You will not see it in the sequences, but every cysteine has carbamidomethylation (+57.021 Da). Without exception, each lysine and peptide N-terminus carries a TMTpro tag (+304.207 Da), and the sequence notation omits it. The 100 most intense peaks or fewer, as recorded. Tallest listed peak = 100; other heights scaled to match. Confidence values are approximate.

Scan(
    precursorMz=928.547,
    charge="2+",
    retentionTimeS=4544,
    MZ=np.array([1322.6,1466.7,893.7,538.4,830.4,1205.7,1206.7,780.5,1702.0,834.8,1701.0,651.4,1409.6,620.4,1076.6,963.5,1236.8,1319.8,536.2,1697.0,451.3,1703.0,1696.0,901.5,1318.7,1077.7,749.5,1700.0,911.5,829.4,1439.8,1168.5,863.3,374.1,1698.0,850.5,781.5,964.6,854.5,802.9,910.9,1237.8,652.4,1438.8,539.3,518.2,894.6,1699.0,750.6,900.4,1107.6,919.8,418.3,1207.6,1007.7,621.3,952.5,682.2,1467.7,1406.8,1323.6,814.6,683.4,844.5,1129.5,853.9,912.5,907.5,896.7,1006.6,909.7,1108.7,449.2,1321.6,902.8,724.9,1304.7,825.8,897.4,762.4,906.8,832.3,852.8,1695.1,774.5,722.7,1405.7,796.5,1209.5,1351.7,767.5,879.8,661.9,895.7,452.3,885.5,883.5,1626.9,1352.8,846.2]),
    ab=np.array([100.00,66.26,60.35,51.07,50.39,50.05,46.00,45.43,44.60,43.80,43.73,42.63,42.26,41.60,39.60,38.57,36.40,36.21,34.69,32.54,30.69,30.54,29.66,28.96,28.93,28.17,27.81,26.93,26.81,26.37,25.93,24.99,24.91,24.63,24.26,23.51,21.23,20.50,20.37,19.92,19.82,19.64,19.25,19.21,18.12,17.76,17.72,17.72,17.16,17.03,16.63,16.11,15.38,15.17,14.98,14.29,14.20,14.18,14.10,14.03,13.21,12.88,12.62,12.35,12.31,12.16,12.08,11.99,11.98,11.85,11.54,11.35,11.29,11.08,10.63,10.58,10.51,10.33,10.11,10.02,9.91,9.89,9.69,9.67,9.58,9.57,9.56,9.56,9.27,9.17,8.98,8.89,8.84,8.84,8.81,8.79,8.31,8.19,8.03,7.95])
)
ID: LSDETLLEISK, probability 99%
PTMs: only the fixed ones | Explained intensity: 39% | Backbone bonds with an ion: 10 of 10 | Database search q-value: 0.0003 | From protein: Hexokinase-2 (HK2, P52789) | Location: 31-41 | Protein's organism: Homo sapiens | Observed mass: 1855.079 Da
Peaks accounted for:
* 893.7 = y5
* 538.4 = y2
* 1205.7 = b8
* 1206.7 = b8 isotope
* 780.5 = y4
* 651.4 = y3
* 620.4 = b3
* 1076.6 = b7
* 963.5 = b6
* 1236.8 = y8
* 451.3 = y1
* 1318.7 = b9
* 1077.7 = b7 isotope
* 749.5 = b4
* 850.5 = b5
* 781.5 = y4 isotope
* 964.6 = b6 isotope
* 1237.8 = y8 isotope
* 652.4 = y3 isotope
* 1438.8 = y10
* 539.3 = y2 isotope
* 894.6 = y5 isotope
* 750.6 = b4 isotope
* 1107.6 = y7
* 919.8 = prec-H2O++
* 418.3 = b1
* 621.3 = b3 isotope
* 1006.6 = y6
* 1108.7 = y7 isotope
* 1351.7 = y9
* 452.3 = y1 isotope
* 1352.8 = y9 isotope

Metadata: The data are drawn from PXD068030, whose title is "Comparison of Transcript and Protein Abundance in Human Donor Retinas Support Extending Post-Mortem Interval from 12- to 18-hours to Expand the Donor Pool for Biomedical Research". The biological source of the sample is Homo sapiens. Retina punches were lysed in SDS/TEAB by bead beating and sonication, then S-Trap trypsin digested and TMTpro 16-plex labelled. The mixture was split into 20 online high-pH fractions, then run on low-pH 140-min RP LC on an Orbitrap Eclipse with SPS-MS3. Experimental condition: material: retina (macular punch inferior to fovea); mixed in multiplex: post-mortem interval 12 h and 18 h, 7 donors; fraction: high pH fraction 26% acetonitrile. Digestion: trypsin. MS instrument: Orbitrap Eclipse | fragmentation: CID. Expect fragment mass errors of up to 0.5 m/z.